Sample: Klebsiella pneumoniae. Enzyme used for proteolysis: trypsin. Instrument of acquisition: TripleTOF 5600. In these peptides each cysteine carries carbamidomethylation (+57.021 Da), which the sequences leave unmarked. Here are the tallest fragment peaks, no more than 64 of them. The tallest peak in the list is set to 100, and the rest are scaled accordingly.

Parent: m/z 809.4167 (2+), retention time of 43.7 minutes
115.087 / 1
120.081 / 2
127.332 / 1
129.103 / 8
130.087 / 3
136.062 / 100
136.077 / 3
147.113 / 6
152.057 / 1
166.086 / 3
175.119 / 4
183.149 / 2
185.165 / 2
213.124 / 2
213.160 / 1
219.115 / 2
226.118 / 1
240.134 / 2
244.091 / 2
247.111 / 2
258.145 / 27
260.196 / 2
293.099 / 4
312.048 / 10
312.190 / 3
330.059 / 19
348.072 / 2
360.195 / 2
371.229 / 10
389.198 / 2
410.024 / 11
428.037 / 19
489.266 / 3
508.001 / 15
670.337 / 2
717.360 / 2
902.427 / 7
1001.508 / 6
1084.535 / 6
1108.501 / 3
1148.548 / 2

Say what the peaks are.
y1 (147.113); y2 (260.196); y4 (489.266); y6 (717.360); y8 (902.427); y9 (1001.508); y10 (1148.548); b3 (258.145); b4 (371.229); y1-H2O (129.103); y1-NH3 (130.087); y10-CH4SO (1084.535); b3-H2O (240.134); int LVM(+15.99) (360.195)

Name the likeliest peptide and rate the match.
SGLLVM(+15.99)VNANNNDIK [almost certain]

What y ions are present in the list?
y1, y2, y4, y6, y8, y9 and y10.

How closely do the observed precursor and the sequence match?
Compared with the calculated m/z (809.4169), the error amounts to -0.2 ppm.

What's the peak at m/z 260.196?
Identity of m/z 260.196: y2 - the last 2 residues (IK), charge 1+.

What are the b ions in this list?
b3 and b4.